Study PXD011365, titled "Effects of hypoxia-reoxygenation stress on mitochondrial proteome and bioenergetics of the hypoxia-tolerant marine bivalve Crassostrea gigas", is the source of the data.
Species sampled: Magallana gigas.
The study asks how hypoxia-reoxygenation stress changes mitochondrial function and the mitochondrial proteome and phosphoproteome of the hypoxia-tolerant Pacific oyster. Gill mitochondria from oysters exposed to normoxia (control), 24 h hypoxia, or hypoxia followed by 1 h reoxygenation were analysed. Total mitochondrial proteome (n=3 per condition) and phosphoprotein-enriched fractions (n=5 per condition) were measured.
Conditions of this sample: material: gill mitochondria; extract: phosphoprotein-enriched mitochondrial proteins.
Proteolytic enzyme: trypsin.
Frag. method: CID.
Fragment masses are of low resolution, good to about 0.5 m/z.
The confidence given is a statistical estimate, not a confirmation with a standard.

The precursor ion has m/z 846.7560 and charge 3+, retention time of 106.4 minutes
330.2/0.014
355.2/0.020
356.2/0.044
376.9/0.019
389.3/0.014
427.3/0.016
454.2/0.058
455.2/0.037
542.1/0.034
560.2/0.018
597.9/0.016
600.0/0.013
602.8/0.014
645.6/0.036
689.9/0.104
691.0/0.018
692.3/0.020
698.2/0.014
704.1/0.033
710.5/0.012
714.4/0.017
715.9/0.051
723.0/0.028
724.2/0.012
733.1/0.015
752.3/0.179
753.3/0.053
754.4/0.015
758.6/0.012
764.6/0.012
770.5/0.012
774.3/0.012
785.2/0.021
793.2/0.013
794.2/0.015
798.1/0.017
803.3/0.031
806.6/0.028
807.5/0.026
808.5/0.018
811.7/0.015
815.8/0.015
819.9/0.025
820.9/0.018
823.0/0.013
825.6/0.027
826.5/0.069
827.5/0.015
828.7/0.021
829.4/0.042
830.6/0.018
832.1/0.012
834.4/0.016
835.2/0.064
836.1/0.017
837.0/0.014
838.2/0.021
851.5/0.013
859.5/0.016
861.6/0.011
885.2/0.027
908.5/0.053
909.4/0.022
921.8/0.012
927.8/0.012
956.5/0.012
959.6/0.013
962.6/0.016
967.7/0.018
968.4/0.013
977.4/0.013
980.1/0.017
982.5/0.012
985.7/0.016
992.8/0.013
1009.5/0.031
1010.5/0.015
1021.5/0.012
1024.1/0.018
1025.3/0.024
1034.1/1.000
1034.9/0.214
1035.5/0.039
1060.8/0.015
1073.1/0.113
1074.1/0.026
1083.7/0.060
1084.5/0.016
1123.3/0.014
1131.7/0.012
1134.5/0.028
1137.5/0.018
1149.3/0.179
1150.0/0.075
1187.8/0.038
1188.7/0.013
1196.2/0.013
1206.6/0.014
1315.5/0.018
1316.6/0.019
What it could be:
  QIMVPEQTDISC(pam)LTGVPEEHIK [70%]
Explained peaks: b_3-18 = 355.2 | b_3-17 = 356.2 | b_4-18 = 454.2 | y_18^3 = 689.9 | y_6 = 752.3 | y_6+i = 753.3 | b_7 = 826.5 | b_7+i = 827.5 | y_8 = 908.5 | y_9 = 1009.5 | y_9+i = 1010.5 | y_18^2 = 1034.1 | y_19^2 = 1083.7 | y_20^2 = 1149.3